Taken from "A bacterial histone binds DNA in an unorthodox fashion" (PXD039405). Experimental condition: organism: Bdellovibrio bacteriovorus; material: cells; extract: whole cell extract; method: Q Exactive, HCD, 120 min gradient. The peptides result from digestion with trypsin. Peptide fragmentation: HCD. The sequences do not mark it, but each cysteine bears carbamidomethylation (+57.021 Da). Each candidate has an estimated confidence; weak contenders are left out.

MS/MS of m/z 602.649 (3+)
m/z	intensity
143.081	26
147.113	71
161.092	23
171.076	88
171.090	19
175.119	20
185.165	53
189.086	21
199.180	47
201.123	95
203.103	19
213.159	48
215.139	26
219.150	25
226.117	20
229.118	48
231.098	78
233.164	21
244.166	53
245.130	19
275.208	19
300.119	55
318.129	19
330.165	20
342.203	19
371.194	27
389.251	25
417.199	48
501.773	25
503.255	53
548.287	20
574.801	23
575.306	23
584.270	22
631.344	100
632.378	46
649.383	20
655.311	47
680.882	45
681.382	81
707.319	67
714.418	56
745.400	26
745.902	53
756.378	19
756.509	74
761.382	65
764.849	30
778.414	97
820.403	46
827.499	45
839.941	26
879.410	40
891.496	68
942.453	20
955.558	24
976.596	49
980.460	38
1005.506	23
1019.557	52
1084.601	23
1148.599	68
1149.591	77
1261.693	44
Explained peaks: y1 +K (147.113); y2 +K (275.208); y3 +N (389.251); y6 +M[Oxidation]EL (778.414); y7 +I (891.496); y8 +Q (1019.557); y9 +E (1148.599); y9++ (574.801); y10 +L (1261.693); y10++ (631.344); y11++ +V (680.882); y12++ +E (745.400); y6-CH4SO (714.418); y6-NH3 (761.382); y7-CH4SO (827.499); y8-CH4SO (955.558); y8-NH3++ (501.773); y9-CH4SO (1084.601); STE-H2O internal (300.119); STE internal (318.129); TEV internal (330.165); EVL internal (342.203); LEQ internal (371.194); STEV internal (417.199); IM[Oxidation]EL internal (503.255); y9++ iso1 (575.306)
Peptide: GASTEVLEQIM[Oxidation]ELNKK
How sure: 99%
PTMs: oxidation on M11; Formula: C76H132N20O28S; Calculated monoisotopic mass: 1804.9241 Da; Intensity explained: 42%; Bonds covered: 10 of 15; Protein: Serine--tRNA ligase (serS, Q6MRK1); Location: 29-44; Taxon: Bdellovibrio bacteriovorus